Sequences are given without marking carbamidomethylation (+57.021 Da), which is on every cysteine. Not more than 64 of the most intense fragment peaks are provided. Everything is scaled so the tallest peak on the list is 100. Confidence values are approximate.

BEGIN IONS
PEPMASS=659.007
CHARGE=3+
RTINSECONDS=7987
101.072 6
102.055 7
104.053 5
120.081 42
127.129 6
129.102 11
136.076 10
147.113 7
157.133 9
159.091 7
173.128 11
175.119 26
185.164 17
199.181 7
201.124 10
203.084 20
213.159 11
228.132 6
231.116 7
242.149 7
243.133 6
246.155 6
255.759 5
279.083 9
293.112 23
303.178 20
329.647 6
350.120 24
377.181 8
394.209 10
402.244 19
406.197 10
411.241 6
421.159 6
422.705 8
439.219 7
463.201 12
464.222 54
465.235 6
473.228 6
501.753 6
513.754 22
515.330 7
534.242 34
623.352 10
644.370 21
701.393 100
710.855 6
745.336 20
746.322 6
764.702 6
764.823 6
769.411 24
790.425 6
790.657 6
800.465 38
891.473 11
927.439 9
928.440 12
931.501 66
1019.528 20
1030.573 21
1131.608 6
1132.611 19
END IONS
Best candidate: M[+15.9949]MAIAPNVTVMVGELVGAR
Posterior probability: 0.65
Could also be: MM[+15.9949]AIAPNVTVMVGELVGAR, 0.35
The doubt is over which residue is modified.
Protein match: Nucleolar protein 58 (Nop58, Q6DFW4)
Residues: 279-297
Species: Mus musculus
Precursor neutral mass: 1973.999 Da
Peak assignments (first sequence): 102.055: immonium E, 104.053: immonium M, 173.128: int VT-CO, 175.119: y1, 185.164: int LV-CO, 201.124: int VT, 203.084: int MA, 213.159: int LV, 228.132: int VGA, 231.116: int VM, 243.133: int EL, 246.155: y2, 279.083: b2, 303.178: y3, 350.120: b3, 402.244: y4, 463.201: b4, 515.330: y5, 534.242: b5, 644.370: y6, 701.393: y7, 745.336: b7, 800.465: y8, 927.439: b9-H2O, 928.440: b9-NH3, 931.501: y9, 1030.573: y10, 1131.608: y11

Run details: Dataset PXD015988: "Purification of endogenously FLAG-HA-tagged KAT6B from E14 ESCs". The biological material was derived from Mus musculus. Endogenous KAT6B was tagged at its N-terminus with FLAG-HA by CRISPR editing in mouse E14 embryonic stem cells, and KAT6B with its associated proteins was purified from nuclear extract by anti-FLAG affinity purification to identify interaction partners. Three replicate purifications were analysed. Nuclear extract, anti-FLAG bead pull-down, 3xFLAG peptide elution, SDS-PAGE, in-gel trypsin digestion, StageTip cleanup; nanoLC on 50 cm EASY-Spray column, Orbitrap Fusion Lumos DDA with HCD and ion trap MS2. Experimental condition: strain: E14 embryonic stem cells; material: nuclear extract; genotype: endogenous N-terminal FLAG-HA-tagged Kat6b; treatment: FLAG affinity purification, bait KAT6B; extract: anti-FLAG pull-down eluate, in-gel trypsin digest. Proteins were cut into peptides with trypsin. The instrument in this experiment was Orbitrap Fusion Lumos; ions were fragmented by HCD.